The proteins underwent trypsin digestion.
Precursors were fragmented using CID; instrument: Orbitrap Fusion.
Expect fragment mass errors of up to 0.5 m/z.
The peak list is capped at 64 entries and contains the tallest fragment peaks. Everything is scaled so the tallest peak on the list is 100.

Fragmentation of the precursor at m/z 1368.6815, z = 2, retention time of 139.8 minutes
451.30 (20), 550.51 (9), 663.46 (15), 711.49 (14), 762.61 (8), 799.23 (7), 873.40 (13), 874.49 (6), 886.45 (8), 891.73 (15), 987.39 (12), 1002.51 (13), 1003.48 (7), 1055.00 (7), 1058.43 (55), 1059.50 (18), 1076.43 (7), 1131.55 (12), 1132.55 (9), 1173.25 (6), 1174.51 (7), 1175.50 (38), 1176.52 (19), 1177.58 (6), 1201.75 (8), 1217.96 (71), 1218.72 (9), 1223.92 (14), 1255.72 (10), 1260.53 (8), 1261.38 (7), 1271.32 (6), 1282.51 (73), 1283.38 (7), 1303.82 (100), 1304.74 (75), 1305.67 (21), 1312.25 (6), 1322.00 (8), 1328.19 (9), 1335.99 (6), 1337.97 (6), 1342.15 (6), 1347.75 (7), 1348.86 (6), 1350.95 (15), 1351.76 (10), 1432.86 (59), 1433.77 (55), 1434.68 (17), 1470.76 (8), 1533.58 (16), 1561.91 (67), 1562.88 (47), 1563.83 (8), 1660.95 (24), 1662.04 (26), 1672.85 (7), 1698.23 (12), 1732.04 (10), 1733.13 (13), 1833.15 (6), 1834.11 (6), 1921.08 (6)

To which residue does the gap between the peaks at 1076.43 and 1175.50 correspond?
Measured gap 99.07 versus residue mass 99.07: a match to valine (V).

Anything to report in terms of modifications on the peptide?
Yes. On the peptide: acetylation on the N-terminus and a TMTpro tag on K22.

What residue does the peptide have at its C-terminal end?
Lysine [K].

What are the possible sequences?
[+42.0106]-MEPNDSTSTAVEEPDSLEVLVK[+304.2071]
Conf.: very strong

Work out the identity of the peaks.
y1 (451.30) | y2 (550.51) | y3 (663.46) | y4 (762.61) | b7-H2O (799.23) | b8-H2O (886.45) | y5 (891.73) | b9-H2O (987.39) | b10-H2O (1058.43) | b10 (1076.43) | b11 (1175.50) | b11 iso1 (1176.52) | y20++ (1217.96) | y21++ (1282.51) | y9 (1303.82) | y9 iso1 (1304.74) | y10 (1432.86) | y10 iso1 (1433.77) | y11 (1561.91) | y11 iso1 (1562.88) | y12 (1660.95) | y12 iso1 (1662.04) | y13 (1732.04) | y14 (1833.15) | y14 iso1 (1834.11)